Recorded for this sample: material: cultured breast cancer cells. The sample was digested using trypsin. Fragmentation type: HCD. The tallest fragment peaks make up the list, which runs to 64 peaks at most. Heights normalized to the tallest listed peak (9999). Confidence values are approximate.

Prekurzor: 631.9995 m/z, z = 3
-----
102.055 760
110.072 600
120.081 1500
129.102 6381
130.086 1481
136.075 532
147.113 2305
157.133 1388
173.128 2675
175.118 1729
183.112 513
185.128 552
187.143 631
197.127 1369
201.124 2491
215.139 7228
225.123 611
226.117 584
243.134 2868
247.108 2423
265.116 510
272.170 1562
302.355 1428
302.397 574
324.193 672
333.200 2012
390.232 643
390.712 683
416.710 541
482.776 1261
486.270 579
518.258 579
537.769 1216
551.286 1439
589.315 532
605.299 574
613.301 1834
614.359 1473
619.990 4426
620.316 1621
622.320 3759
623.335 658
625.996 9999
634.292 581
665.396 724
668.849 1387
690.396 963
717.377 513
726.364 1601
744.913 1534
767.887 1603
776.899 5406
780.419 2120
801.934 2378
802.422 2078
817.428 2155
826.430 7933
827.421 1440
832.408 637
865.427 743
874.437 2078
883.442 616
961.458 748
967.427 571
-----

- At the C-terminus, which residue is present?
  Lysine, i.e. K.

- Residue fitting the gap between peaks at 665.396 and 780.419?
  Subtraction gives 115.023, which matches the residue mass of aspartate (D) (115.027).

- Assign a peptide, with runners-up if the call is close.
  {"EIVTDKEDALDFKKDK": "99%"}

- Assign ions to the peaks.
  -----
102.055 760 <a1>
110.072 600 <?>
120.081 1500 <Imm-F>
129.102 6381 <y1-H2O>
130.086 1481 <y1-NH3>
136.075 532 <?>
147.113 2305 <y1>
157.133 1388 <internal AL-CO>
173.128 2675 <internal VT-CO>
175.118 1729 <?>
183.112 513 <internal VT-H2O>
185.128 552 <internal AL>
187.143 631 <?>
197.127 1369 <?>
201.124 2491 <internal VT>
215.139 7228 <a2>
225.123 611 <b2-H2O>
226.117 584 <?>
243.134 2868 <b2>
247.108 2423 <?>
265.116 510 <?>
272.170 1562 <?>
302.355 1428 <?>
302.397 574 <?>
324.193 672 <b3-H2O>
333.200 2012 <y5(2+)>
390.232 643 <y3>
390.712 683 <y6(2+)>
416.710 541 <?>
482.776 1261 <y8(2+)>
486.270 579 <?>
518.258 579 <?>
537.769 1216 <?>
551.286 1439 <y14(3+)>
589.315 532 <?>
605.299 574 <?>
613.301 1834 <?>
614.359 1473 <?>
619.990 4426 <?>
620.316 1621 <?>
622.320 3759 <?>
623.335 658 <?>
625.996 9999 <parent-H2O(3+)>
634.292 581 <?>
665.396 724 <y5>
668.849 1387 <y11(2+)>
690.396 963 <?>
717.377 513 <y12-H2O(2+)>
726.364 1601 <y12(2+)>
744.913 1534 <?>
767.887 1603 <y13-H2O(2+)>
776.899 5406 <y13(2+)>
780.419 2120 <y6>
801.934 2378 <?>
802.422 2078 <?>
817.428 2155 <y14-H2O(2+)>
826.430 7933 <y14(2+)>
827.421 1440 <?>
832.408 637 <?>
865.427 743 <b15-H2O(2+)>
874.437 2078 <b15(2+)>
883.442 616 <?>
961.458 748 <?>
967.427 571 <?>
-----